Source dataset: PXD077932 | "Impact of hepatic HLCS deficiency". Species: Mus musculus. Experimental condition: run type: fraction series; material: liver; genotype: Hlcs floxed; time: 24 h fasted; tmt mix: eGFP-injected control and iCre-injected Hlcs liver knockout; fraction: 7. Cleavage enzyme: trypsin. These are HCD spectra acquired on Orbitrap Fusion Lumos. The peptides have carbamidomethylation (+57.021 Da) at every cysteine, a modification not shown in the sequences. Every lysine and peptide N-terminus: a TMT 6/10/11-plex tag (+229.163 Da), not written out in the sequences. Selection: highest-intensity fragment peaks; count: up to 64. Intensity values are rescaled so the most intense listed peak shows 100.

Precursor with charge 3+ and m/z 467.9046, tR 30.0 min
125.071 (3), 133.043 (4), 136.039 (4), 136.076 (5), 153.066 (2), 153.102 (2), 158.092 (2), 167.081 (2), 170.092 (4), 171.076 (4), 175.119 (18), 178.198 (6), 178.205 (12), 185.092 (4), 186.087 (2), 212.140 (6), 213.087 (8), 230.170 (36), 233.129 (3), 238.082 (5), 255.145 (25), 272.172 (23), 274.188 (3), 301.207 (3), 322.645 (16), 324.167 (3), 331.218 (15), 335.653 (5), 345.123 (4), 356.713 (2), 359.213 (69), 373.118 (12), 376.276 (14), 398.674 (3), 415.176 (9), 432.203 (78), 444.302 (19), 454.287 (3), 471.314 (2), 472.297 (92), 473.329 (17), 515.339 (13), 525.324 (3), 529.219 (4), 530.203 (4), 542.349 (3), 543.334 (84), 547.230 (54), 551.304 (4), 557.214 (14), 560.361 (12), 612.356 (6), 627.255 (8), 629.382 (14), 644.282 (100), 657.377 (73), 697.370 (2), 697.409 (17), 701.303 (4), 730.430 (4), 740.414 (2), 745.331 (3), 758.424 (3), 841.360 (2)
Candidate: ELANTPDCPR
Match confidence: 0.99
Molecular formula: C55[13C]4H97N16[15N]O20S
Mass error: -0.1 ppm
Matched intensity: 82%
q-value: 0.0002
Species: Mus musculus
Measured neutral mass: 1400.692 Da
Residues whose order the peaks leave open: none
Ions assigned: {"133.043": "immonium C(cam)", "158.092": "y_1-NH3", "175.119": "y_1", "185.092": "internal PD-CO", "186.087": "internal AN", "213.087": "internal PD", "230.170": "whole tag", "255.145": "y_2-NH3", "272.172": "y_2", "322.645": "y_5²⁺", "331.218": "a_1", "359.213": "b_1", "373.118": "internal PDC", "415.176": "y_3-NH3", "432.203": "y_3", "444.302": "a_2", "454.287": "b_2-H2O", "472.297": "b_2", "515.339": "a_3", "525.324": "b_3-H2O", "529.219": "y_4-H2O", "530.203": "y_4-NH3", "543.334": "b_3", "547.230": "y_4", "627.255": "y_5-NH3", "629.382": "a_4", "644.282": "y_5", "657.377": "b_4", "730.430": "a_5", "740.414": "b_5-H2O", "745.331": "y_6", "758.424": "b_5", "841.360": "y_7-H2O"}